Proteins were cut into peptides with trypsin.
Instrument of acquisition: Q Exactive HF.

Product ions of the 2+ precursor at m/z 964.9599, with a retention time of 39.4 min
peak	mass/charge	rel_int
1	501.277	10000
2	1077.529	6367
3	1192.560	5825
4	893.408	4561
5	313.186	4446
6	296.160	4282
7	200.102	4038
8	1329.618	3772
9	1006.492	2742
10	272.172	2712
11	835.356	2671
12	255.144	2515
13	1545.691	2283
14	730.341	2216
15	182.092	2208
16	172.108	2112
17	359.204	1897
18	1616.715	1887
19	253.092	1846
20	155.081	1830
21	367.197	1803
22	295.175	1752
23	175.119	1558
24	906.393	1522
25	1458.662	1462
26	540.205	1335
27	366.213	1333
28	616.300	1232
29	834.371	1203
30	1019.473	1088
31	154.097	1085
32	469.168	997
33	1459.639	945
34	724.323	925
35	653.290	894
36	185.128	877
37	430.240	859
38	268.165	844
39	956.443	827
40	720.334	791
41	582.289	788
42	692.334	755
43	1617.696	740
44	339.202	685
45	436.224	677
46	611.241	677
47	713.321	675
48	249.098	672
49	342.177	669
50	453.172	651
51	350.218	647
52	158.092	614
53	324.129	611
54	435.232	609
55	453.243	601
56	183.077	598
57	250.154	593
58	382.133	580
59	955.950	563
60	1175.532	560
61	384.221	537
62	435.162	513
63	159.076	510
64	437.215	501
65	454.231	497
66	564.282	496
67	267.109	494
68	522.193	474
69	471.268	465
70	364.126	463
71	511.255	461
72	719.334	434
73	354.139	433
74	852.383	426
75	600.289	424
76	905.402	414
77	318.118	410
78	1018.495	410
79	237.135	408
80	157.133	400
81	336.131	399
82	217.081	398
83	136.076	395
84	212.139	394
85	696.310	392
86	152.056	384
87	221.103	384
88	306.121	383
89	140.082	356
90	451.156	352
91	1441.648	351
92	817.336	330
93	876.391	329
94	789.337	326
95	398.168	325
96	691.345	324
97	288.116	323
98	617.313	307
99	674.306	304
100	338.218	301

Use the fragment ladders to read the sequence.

Neutral mass 1927.905 Da (precursor m/z 964.9599, 2+).

y fragments, read from the C-terminus, starting with one water and one proton (19.018):
y1 175.119: +156.101 = R
y2 272.172: +97.053 = P
y3 359.204: +87.032 = S
y4 430.240: +71.036 = A
y5 501.277: +71.037 = A
y6 616.300: +115.023 = D
y7 730.341: +114.041 = N
y8 893.408: +163.067 = Y
y9 1006.492: +113.084 = L/I
y10 1077.529: +71.037 = A
y11 1192.560: +115.031 = D
y12 1329.618: +137.058 = H
y13 1458.662: +129.044 = E
y14 1545.691: +87.029 = S
y15 1616.715: +71.024 = A
Gap between the last y ion and the whole peptide (MH+): 312.20 = a mass that would fit R + R

b series read N-terminus first; origin at a proton (1.007):
b2 200.102: +199.095 = a gap, perhaps A + Q
b3 313.186: +113.084 = L/I
b4 384.221: +71.035 = A
b ion 852.383: +468.162 = a gap of unknown composition

So far the sequence reads [gap 199.095]LASEHDALYNDAASPR, with masses in place of the unread parts. I and L are not distinguished.

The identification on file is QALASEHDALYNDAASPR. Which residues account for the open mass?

Gap 199.095 -> QA (199.096)
Whole peptide: calculated 1927.902 Da, measured 1927.905.

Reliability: 99%
Assignments:
175.119 → y1
272.172 → y2
359.204 → y3
430.240 → y4
501.277 → y5
616.300 → y6
730.341 → y7
893.408 → y8
1006.492 → y9
1077.529 → y10
1192.560 → y11
1329.618 → y12
1458.662 → y13
1545.691 → y14
1616.715 → y15
200.102 → b2
313.186 → b3
384.221 → b4
852.383 → b8
158.092 → y1-NH3
255.144 → y2-NH3
342.177 → y3-NH3
713.321 → y7-NH3
876.391 → y8-NH3
1175.532 → y11-NH3
182.092 → b2-H2O
183.077 → b2-NH3
295.175 → b3-H2O
296.160 → b3-NH3
366.213 → b4-H2O
367.197 → b4-NH3
453.243 → b5-H2O
454.231 → b5-NH3
582.289 → b6-H2O
720.334 → b7-NH3
834.371 → b8-H2O
835.356 → b8-NH3
905.402 → b9-H2O
906.393 → b9-NH3
1018.495 → b10-H2O
1019.473 → b10-NH3
172.108 → a2
955.950 → precursor-H2O^2
956.443 → precursor-NH3^2
157.133 → int. AL-CO
159.076 → int. AS
185.128 → int. AL
217.081 → int. SE
249.098 → int. EH-H2O
253.092 → int. HD
267.109 → int. EH
288.116 → int. ASE
324.129 → int. HDA
336.131 → int. SEH-H2O
354.139 → int. SEH
364.126 → int. EHD-H2O
382.133 → int. EHD
437.215 → int. HDAL
453.172 → int. EHDA
469.168 → int. SEHD
136.076 → immonium Y